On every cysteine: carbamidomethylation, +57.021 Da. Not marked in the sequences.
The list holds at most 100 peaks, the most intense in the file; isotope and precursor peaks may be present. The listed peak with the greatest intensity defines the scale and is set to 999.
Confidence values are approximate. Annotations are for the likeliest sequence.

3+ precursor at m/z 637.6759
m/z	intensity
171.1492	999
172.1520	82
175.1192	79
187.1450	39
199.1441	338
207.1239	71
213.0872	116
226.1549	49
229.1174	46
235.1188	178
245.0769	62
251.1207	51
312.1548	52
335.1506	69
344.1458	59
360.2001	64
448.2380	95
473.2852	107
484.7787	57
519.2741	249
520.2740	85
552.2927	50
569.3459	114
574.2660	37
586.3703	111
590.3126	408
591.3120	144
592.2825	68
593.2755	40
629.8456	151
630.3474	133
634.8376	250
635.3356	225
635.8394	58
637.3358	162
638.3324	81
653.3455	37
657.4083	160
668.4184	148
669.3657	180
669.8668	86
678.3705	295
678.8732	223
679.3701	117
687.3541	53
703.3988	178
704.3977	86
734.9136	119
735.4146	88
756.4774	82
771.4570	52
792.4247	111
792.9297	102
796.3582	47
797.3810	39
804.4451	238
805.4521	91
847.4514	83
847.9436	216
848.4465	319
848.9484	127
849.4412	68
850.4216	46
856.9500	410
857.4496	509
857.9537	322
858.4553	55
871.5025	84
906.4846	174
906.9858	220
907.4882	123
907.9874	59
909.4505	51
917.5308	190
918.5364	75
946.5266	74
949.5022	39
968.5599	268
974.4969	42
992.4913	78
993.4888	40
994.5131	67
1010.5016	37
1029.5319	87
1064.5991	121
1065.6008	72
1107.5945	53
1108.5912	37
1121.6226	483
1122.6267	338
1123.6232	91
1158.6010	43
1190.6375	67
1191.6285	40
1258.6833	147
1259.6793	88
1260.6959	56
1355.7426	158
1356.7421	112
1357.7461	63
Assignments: [(175.1192, "y1 +R"), (335.1506, "y2 +C"), (448.2380, "y3 +L"), (519.2741, "y4 +A"), (590.3126, "y5 +A"), (703.3988, "y6 +L"), (804.4451, "y7 +T"), (917.5308, "y8 +L"), (1064.5991, "y9 +F"), (1121.6226, "y10 +G"), (1258.6833, "y11 +H"), (629.8456, "y11 2+"), (1355.7426, "y12 +P"), (678.3705, "y12 2+"), (734.9136, "y13 2+ +L"), (792.4247, "y14 2+ +D"), (856.9500, "y15 2+ +E"), (906.4846, "y16 2+ +V"), (199.1441, "b2 +VV"), (994.5131, "b9"), (1107.5945, "b10 +L"), (669.3657, "y12-H2O 2+"), (847.9436, "y15-H2O 2+"), (848.4465, "y15-NH3 2+"), (1190.6375, "b11-H2O"), (171.1492, "a2"), (207.1239, "internal PH-CO"), (235.1188, "internal PH"), (245.0769, "internal ED"), (344.1458, "internal VED"), (653.3455, "internal PHGFLT"), (172.1520, "a2 13C"), (520.2740, "y4 13C"), (591.3120, "y5 13C"), (630.3474, "y11 2+ 13C"), (669.8668, "y12-H2O 2+ 13C"), (678.8732, "y12 2+ 13C"), (679.3701, "y12 2+ 13C2"), (704.3977, "y6 13C"), (735.4146, "y13 2+ 13C"), (792.9297, "y14 2+ 13C"), (805.4521, "y7 13C"), (848.9484, "y15-NH3 2+ 13C"), (857.4496, "y15 2+ 13C"), (857.9537, "y15 2+ 13C2"), (858.4553, "y15 2+ 13C3"), (906.9858, "y16 2+ 13C"), (907.4882, "y16 2+ 13C2"), (907.9874, "y16 2+ 13C3"), (918.5364, "y8 13C"), (1065.6008, "y9 13C"), (1108.5912, "b10 13C"), (1122.6267, "y10 13C"), (1123.6232, "y10 13C2"), (1259.6793, "y11 13C"), (1356.7421, "y12 13C"), (1357.7461, "y12 13C2")]
Candidate peptides:
- VVEDLPHGFLTLAALCR, probability 0.99
Elemental formula: C86H139N23O24S
Matched intensity: 74%
Backbone bonds with an ion: 16 of 16
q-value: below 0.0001
Source protein: Hormone-sensitive lipase (LIPE, Q05469)
Residues: 1018-1034
Observed mass: 1910.006 Da

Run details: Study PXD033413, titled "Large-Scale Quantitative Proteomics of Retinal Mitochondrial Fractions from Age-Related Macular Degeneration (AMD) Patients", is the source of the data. The sample was taken from Homo sapiens. The sample: material: retinal pigment epithelium, organelle-enriched fraction; clinical group: no AMD (Minnesota Grading System stage 1). Digestion of the proteins employed trypsin. The data come from Orbitrap Fusion Lumos.